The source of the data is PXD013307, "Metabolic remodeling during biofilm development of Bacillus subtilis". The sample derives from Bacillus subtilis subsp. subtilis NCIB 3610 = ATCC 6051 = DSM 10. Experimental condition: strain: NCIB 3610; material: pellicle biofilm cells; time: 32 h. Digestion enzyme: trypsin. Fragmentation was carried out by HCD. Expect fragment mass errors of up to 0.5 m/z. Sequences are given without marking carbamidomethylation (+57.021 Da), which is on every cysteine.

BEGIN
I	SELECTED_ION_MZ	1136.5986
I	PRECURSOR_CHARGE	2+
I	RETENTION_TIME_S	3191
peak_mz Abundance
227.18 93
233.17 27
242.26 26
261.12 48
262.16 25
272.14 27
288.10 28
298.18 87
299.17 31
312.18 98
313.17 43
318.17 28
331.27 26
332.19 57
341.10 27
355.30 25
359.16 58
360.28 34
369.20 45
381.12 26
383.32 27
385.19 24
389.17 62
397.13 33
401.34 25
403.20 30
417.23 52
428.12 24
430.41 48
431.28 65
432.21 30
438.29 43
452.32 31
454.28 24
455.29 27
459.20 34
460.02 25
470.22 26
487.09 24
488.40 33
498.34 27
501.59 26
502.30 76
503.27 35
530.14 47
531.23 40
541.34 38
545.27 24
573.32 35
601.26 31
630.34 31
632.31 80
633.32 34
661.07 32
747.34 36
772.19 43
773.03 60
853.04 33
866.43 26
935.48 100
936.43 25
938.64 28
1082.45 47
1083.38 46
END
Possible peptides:
- ILAVTACPTGIAHTFMAADALK, probability 90%
Modified residues: only the fixed ones; Formula: C101H166N26O29S2; Theoretical neutral mass: 2271.1755 Da; Bond coverage: 6 of 21; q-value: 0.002; Species: Bacillus subtilis
Matched peaks: 227.18 is b2 | 298.18 is b3 | 397.13 is b4 | 938.64 is y18 2+ | 498.34 is b5 | 242.26 is y2-H2O | 470.22 is a5 | 331.27 is y3 | 866.43 is y8